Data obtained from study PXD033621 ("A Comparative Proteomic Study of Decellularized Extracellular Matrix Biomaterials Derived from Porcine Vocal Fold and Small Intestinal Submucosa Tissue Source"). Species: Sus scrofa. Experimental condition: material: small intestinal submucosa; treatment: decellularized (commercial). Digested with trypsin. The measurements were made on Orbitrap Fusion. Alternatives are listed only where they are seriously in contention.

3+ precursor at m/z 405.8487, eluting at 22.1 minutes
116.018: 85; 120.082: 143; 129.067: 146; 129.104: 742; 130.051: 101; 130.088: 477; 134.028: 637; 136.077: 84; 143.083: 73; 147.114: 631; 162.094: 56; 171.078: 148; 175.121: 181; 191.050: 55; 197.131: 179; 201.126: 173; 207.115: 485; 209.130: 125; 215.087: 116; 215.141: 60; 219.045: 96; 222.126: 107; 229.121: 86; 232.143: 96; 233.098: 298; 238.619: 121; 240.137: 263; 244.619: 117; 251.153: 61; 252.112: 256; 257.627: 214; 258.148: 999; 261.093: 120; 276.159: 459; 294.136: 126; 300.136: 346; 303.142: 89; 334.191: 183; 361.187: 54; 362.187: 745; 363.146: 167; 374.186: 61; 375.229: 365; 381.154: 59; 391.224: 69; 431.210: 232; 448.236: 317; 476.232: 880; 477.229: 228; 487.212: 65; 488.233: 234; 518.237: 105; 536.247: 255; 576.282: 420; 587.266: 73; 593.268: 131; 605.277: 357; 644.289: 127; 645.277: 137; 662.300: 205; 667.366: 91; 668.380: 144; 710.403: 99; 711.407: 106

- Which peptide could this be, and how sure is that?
  EIHNEGC[+58.0055]VEK 99%

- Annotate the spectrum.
  y1-H2O = 129.10, y1-NH3 = 130.09, y1 = 147.11, int. GC[+58.0055]-CO = 191.05, int. VE-CO = 201.13, a2 = 215.14, int. GC[+58.0055] = 219.05, int. VE = 229.12, int. C[+58.0055]V-CO = 233.10, b4-H2O 2+ = 238.62, int. IH = 251.15, int. HN = 252.11, y2-H2O = 258.15, int. C[+58.0055]V = 261.09, y2 = 276.16, b5-H2O 2+ = 303.14, b3-H2O = 362.19, int. HNE-H2O = 363.15, y3 = 375.23, int. HNE = 381.15, b4-H2O = 476.23, y8 2+ = 487.21, y4-H2O = 518.24, y4 = 536.25, y5 = 593.27, b5-H2O = 605.28, b6-H2O = 662.30

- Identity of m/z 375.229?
  For m/z 375.229, the assignment is y3: the last 3 residues (VEK), charge 1+.

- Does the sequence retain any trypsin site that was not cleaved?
  No site was missed.

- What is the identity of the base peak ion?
  For m/z 258.148, the assignment is y2-H2O: the last 2 residues (EK), charge 1+ after loss of water.